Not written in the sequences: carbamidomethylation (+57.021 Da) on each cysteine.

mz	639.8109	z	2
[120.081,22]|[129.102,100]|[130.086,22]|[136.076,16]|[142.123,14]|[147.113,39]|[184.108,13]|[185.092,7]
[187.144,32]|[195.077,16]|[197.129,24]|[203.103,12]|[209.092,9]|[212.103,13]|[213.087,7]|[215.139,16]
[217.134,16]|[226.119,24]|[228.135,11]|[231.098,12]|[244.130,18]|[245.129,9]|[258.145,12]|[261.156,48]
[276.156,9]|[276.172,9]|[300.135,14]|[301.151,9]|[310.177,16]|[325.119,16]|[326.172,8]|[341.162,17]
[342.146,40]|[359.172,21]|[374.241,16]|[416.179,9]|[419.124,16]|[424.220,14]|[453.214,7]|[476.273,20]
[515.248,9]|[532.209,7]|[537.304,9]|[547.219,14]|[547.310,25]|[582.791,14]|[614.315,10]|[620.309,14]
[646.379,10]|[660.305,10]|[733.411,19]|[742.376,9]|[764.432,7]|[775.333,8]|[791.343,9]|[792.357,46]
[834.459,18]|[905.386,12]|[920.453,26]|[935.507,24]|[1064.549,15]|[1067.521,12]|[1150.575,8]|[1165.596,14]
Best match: NPFKGDMDINK (99%)
Mods: none
Monoisotopic mass: 1277.6074 Da
Precursor mass error: -0.1 ppm
Share of listed intensity explained: 48%
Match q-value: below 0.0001
Protein's organism: Fusobacterium nucleatum
Observed mass: 1277.607 Da
Fragment matches: 120.081 = immonium F, 129.102 = y1-H2O, 130.086 = y1-NH3, 147.113 = y1, 184.108 = a2, 195.077 = b2-NH3, 212.103 = b2, 244.130 = y2-NH3, 261.156 = y2, 341.162 = b3-H2O, 342.146 = b3-NH3, 359.172 = b3, 374.241 = y3, 419.124 = internal GDMD, 582.791 = y10^2, 620.309 = y5, 775.333 = y7-NH3, 792.357 = y7, 905.386 = b8, 920.453 = y8, 1067.521 = y9
Apparently also in the isolation window: KGDDVVQLNYK, charge 2, m/z 639.84; its peaks: 301.151 = b3, 310.177 = y2, 416.179 = b4, 424.220 = y3, 515.248 = b5, 537.304 = y4, 614.315 = b6, 742.376 = b7, 764.432 = y6, 1150.575 = y10

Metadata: The sample was prepared from Fusobacterium nucleatum subsp. nucleatum ATCC 23726. Experimental condition: strain: ATCC 23726; material: cells; genome: NZ_CP028109.1. The digesting enzyme was trypsin. Recorded with HCD fragmentation (instrument: Orbitrap Fusion).